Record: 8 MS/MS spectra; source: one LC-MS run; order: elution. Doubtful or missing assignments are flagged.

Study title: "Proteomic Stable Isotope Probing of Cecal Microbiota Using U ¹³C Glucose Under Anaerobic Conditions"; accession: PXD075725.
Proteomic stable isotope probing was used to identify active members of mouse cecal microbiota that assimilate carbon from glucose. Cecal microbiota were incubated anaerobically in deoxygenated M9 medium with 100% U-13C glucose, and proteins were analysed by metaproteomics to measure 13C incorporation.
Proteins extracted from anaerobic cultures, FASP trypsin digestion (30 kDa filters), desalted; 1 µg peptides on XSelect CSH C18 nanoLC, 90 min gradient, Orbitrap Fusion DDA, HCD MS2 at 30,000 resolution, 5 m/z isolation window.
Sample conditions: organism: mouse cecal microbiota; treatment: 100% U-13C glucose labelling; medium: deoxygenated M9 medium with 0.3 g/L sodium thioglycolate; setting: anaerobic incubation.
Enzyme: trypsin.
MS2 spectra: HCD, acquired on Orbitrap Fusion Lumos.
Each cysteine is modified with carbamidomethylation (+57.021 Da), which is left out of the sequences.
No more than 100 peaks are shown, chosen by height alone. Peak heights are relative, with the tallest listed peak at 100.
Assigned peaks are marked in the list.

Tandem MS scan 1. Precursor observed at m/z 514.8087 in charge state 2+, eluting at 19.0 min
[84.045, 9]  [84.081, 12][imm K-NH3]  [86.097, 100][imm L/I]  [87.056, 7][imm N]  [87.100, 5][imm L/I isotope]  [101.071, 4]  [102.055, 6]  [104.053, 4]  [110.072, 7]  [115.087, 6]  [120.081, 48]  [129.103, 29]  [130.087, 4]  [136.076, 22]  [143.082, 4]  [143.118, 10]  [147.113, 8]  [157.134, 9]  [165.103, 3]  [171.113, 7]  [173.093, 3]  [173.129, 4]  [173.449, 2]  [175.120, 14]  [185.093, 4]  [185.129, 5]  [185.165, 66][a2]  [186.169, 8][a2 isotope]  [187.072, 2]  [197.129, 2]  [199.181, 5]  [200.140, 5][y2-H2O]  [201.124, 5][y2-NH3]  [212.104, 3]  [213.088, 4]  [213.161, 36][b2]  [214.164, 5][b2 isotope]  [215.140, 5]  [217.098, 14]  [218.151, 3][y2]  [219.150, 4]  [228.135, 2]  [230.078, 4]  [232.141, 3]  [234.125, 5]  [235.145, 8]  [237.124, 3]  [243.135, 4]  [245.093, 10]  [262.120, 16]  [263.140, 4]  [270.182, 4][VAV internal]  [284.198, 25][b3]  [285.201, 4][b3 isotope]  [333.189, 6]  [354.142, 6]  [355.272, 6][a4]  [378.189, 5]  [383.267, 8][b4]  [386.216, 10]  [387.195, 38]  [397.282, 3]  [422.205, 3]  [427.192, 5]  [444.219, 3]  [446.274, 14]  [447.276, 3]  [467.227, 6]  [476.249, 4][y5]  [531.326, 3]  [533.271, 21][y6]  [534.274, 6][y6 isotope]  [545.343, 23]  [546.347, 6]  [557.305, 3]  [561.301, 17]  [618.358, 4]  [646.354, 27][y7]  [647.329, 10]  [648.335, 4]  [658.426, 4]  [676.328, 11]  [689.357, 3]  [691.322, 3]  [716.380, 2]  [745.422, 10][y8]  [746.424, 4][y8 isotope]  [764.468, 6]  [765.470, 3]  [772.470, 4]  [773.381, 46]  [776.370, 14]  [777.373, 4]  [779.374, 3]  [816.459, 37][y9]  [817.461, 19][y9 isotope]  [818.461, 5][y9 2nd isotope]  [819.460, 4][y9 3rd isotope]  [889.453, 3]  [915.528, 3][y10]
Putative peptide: IVAVLGSNGKA (confidence 99%)
Precursor error: +0.2 ppm
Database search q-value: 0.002
Order not fixed by the main ion series: S7-G9, K10-A11

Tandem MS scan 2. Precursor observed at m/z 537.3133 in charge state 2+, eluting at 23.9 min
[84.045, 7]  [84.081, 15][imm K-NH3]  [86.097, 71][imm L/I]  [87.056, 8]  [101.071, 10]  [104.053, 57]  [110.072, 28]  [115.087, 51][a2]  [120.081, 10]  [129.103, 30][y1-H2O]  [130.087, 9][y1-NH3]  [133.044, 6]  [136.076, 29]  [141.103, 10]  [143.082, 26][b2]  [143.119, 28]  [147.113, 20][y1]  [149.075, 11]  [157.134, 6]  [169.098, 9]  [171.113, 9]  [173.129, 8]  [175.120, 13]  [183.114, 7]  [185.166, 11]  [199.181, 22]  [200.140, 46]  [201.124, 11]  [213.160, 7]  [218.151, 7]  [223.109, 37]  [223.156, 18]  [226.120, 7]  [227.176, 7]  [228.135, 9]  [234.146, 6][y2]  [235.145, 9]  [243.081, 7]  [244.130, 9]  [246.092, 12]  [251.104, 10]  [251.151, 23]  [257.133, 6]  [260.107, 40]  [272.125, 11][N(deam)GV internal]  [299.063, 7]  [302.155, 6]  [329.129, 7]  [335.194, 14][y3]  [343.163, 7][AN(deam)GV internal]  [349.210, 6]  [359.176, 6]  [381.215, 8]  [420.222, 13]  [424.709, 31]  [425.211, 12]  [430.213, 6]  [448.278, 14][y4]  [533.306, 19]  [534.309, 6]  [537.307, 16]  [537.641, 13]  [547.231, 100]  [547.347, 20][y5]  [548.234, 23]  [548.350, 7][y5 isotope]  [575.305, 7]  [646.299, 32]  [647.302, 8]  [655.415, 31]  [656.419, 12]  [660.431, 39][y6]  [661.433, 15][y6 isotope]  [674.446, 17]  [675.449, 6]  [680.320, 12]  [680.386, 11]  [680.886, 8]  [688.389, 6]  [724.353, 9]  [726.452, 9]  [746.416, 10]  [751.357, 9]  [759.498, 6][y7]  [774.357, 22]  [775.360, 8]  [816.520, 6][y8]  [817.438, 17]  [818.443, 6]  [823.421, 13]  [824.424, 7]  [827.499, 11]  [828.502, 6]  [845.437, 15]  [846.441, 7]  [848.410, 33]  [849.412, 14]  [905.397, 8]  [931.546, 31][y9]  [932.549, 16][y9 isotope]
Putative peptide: AAN(deam)GVIVITSK (confidence 99%)
Precursor error: -0.7 ppm
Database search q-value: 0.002
Order not fixed by the main ion series: none

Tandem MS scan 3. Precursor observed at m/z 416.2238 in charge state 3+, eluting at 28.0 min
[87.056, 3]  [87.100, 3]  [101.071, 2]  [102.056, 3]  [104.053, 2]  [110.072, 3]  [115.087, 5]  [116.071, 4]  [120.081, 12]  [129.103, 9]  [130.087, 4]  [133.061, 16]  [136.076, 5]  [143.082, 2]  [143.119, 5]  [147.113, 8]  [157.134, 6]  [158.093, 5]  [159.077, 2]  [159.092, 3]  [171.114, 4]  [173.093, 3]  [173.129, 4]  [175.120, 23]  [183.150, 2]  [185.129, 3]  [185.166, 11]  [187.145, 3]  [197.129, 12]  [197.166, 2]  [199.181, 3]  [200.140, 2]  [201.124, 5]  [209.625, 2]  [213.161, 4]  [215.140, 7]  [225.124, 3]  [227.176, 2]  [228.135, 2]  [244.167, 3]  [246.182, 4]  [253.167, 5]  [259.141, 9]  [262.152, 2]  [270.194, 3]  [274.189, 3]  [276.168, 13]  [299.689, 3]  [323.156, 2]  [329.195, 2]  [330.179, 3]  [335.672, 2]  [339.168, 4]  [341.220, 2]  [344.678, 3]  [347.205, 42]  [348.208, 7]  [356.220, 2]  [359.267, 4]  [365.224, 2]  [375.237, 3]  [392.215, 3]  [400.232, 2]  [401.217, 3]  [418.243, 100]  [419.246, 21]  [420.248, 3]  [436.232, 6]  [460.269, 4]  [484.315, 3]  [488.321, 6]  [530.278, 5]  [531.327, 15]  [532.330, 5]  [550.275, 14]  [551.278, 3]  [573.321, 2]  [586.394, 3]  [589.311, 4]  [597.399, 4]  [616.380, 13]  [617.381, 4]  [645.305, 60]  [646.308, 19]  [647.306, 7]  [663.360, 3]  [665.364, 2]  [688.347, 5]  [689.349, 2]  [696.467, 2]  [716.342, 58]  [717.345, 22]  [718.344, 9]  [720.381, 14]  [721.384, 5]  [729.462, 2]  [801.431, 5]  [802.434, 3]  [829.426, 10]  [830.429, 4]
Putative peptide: not identified

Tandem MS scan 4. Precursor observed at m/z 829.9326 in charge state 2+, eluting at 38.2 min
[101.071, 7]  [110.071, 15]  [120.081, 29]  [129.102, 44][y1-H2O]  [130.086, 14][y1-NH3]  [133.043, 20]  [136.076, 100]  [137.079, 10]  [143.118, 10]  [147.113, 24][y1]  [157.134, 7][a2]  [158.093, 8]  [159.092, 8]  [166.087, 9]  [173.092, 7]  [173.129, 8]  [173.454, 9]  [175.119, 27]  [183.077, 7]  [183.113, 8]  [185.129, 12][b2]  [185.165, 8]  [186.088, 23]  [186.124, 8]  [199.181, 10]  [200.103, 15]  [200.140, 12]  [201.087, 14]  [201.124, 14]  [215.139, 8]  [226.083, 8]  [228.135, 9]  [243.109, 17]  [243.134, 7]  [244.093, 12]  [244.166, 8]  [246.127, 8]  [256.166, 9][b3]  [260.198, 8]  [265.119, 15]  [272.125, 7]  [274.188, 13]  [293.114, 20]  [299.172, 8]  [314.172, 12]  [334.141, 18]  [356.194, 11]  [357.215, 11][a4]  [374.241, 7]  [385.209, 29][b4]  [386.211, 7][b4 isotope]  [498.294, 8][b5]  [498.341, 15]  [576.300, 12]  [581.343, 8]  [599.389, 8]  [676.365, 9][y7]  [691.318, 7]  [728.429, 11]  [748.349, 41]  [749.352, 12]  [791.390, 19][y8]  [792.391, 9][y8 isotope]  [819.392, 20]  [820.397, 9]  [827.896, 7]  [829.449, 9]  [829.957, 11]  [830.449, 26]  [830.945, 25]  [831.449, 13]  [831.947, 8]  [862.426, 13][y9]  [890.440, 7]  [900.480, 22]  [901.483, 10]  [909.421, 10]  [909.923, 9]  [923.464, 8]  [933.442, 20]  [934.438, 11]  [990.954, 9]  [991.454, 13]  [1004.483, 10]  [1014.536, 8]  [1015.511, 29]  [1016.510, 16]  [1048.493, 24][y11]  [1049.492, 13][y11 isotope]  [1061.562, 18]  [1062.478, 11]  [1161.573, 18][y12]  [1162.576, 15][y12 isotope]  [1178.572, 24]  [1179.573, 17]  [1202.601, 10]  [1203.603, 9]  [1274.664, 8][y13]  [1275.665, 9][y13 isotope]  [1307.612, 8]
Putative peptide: LAAEIIDAAN(deam)NTGASVK (confidence 95%); or LAAEIIDAANN(deam)TGASVK (confidence 5%)
Too few site-determining ions to place the modification firmly.
Precursor error: -1.0 ppm
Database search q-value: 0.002
Order not fixed by the main ion series: L1-A2, D7-A8, N11-V16

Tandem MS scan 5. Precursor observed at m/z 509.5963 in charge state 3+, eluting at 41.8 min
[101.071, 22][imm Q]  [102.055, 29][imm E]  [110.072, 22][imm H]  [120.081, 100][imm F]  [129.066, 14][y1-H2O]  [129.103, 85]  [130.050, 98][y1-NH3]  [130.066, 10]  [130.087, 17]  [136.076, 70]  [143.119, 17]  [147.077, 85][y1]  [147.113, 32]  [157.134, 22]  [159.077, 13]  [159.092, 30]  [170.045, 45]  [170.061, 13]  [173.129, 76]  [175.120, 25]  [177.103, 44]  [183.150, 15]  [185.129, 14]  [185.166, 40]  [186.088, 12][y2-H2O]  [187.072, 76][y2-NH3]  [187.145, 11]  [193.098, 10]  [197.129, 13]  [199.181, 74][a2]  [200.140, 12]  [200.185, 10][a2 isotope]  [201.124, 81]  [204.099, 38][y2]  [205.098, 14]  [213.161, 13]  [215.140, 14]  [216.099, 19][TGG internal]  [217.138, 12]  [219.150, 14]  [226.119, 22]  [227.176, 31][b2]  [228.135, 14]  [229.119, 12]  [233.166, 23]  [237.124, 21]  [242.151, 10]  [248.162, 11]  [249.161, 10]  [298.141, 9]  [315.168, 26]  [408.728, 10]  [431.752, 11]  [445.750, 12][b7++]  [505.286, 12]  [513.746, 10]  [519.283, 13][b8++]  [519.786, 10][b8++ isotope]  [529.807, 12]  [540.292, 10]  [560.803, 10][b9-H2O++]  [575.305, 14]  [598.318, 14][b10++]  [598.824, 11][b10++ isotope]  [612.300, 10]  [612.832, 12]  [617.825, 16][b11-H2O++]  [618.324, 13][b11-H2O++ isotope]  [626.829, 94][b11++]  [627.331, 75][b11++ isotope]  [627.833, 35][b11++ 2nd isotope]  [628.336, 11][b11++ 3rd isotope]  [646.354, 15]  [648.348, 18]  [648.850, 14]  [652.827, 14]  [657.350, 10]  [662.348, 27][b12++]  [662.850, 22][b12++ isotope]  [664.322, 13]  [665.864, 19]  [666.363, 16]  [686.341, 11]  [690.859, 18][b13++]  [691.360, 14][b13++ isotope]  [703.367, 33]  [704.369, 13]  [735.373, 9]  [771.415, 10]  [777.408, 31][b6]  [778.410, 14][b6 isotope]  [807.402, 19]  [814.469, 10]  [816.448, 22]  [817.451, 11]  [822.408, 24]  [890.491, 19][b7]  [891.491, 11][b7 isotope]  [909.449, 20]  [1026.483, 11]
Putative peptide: LLFEHHIFTGGAGQ (confidence 99%)
Precursor error: -0.5 ppm
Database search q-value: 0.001
Order not fixed by the main ion series: F3-H6, T9-G10

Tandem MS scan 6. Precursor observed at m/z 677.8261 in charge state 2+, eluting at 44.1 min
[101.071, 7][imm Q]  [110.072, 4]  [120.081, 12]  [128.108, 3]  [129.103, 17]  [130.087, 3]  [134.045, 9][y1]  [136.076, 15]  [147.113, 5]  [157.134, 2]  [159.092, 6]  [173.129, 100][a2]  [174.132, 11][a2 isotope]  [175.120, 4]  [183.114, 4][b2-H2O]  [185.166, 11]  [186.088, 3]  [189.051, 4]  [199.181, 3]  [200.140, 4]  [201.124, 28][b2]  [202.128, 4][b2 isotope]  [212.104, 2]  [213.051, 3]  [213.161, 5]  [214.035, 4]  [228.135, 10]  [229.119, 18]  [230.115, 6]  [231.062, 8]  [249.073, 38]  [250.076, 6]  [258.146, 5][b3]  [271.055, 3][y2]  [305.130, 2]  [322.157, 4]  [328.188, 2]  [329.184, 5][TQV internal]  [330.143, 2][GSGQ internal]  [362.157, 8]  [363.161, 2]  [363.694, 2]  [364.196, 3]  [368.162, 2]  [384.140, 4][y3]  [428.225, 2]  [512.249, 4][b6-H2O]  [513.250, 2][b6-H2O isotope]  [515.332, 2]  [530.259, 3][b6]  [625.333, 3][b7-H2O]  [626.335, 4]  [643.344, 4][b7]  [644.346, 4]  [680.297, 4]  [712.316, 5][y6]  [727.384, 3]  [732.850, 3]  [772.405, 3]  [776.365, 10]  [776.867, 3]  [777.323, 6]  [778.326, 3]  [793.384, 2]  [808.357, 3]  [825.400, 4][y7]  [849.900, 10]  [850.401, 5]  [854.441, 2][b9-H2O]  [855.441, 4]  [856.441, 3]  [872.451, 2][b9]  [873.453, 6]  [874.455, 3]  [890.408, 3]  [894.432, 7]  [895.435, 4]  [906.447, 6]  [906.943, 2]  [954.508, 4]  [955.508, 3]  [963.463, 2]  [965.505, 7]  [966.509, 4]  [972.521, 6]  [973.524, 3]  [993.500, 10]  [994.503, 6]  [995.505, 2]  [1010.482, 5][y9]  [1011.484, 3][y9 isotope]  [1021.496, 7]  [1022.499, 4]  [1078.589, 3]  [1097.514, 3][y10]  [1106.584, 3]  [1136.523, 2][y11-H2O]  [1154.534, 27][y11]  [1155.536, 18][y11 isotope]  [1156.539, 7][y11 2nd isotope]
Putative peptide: TVGSGQITQVIDD with a sodium ion in place of a proton (+21.982 Da); the site is not settled (confidence 90%)

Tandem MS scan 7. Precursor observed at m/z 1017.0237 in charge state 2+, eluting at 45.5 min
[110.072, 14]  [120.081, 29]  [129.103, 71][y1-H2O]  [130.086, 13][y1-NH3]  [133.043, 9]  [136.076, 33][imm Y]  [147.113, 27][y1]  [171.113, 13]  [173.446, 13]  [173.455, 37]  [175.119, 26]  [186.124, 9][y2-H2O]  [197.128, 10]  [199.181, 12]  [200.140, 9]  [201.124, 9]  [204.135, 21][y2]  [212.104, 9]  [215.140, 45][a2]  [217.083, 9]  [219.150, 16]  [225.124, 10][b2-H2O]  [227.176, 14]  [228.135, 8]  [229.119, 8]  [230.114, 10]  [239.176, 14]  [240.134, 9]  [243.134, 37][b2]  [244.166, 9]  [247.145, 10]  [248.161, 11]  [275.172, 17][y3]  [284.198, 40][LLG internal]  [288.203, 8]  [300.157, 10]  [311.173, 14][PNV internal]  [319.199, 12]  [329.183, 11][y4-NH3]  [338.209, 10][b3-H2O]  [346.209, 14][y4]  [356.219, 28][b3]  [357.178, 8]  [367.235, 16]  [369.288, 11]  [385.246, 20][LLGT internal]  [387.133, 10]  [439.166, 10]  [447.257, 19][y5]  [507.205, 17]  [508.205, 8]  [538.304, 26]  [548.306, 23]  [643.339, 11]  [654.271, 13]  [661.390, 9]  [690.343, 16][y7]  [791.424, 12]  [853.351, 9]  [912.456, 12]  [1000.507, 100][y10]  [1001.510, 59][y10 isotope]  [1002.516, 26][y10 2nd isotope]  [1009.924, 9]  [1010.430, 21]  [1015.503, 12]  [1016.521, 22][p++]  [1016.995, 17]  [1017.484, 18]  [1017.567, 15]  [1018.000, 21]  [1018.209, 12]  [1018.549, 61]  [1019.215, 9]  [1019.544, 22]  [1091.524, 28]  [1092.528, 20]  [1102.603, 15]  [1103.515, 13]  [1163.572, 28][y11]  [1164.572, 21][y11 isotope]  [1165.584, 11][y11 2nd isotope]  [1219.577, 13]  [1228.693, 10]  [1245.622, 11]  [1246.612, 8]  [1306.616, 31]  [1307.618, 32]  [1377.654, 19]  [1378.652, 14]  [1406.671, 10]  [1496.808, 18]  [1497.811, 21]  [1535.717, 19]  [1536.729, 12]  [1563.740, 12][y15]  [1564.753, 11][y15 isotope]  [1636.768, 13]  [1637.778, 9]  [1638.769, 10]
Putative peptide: EILLGTNQYPNVNETAAGK via the M+1 peak (confidence 99%)
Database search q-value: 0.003
Order not fixed by the main ion series: E1-I2, G5-Q8, P10-V12, N13-E14

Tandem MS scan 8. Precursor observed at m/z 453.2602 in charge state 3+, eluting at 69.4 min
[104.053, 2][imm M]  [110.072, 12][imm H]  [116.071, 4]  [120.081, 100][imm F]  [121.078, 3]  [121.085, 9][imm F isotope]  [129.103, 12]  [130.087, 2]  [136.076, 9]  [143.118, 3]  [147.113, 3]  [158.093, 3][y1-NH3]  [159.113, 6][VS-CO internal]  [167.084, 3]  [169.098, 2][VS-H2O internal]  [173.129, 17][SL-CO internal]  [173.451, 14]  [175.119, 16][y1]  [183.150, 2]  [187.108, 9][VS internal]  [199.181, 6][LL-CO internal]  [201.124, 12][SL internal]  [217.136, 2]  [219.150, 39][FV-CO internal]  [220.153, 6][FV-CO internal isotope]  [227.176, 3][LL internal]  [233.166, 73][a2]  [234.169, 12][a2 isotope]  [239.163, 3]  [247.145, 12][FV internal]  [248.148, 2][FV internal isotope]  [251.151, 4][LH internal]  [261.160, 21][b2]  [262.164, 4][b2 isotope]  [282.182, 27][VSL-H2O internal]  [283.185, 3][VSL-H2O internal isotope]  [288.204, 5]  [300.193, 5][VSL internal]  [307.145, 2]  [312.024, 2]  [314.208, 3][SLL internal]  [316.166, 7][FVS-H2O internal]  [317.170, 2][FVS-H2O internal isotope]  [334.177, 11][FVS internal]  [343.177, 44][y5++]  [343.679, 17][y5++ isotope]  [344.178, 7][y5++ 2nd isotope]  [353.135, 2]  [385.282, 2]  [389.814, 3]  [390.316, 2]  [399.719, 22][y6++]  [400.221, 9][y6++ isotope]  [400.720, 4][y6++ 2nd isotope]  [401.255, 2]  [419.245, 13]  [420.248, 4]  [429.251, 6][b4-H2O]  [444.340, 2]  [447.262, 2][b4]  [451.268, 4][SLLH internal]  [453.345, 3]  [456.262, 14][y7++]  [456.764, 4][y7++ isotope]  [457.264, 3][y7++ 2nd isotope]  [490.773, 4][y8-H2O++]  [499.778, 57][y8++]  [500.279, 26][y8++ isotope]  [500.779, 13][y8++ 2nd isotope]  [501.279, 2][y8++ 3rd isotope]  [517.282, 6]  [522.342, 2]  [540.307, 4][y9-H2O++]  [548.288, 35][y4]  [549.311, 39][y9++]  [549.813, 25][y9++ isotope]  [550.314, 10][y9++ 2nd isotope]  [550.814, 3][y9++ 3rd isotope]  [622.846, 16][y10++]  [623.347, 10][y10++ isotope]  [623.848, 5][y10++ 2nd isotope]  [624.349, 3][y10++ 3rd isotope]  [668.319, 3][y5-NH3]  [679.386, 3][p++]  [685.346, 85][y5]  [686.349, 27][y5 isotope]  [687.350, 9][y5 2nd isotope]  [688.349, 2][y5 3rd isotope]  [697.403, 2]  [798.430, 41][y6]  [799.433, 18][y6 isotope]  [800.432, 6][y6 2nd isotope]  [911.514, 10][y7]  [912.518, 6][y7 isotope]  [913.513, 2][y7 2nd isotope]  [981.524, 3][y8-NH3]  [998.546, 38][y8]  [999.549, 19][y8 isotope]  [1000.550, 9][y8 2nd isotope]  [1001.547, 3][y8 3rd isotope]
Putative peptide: IFVSLLHE(me)MVR (confidence 25%)